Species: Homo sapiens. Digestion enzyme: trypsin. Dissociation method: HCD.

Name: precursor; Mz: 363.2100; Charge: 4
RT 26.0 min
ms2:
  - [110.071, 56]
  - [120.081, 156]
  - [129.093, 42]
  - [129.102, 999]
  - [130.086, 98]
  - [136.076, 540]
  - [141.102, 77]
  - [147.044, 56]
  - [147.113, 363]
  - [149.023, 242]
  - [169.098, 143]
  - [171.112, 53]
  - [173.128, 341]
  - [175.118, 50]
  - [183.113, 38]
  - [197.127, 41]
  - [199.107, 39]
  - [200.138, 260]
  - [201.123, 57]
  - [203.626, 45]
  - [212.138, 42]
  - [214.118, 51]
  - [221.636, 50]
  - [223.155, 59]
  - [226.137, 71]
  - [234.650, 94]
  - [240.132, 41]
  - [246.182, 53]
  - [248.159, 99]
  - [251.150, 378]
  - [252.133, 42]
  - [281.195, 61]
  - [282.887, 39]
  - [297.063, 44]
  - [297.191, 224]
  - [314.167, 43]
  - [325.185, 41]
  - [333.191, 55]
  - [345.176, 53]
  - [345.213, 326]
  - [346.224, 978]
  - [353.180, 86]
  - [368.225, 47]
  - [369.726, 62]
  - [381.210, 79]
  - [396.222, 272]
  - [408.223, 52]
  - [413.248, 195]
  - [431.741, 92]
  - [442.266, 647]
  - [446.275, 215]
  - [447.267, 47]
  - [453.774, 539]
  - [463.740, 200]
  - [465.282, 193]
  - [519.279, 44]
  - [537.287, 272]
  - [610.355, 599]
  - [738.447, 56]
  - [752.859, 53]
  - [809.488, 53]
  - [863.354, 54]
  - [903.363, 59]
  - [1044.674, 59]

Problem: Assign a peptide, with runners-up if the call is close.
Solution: AKVNMPAKPAPPTK
Confidence: probable

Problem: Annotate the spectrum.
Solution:
m/z 147.113: y1
m/z 248.159: y2
m/z 345.213: y3
m/z 442.266: y4
m/z 221.636: y4²⁺
m/z 610.355: y6
m/z 738.447: y7
m/z 369.726: y7²⁺
m/z 809.488: y8
m/z 453.774: y9²⁺
m/z 200.138: b2
m/z 413.248: b4
m/z 129.102: y1-H2O
m/z 130.086: y1-NH3
m/z 183.113: b2-NH3
m/z 281.195: b3-H2O
m/z 141.102: b3-H2O²⁺
m/z 396.222: b4-NH3
m/z 297.191: internal-PAK
m/z 368.225: internal-AKPA
m/z 465.282: internal-PAKPA

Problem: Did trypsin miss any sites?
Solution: 1 missed, following K2.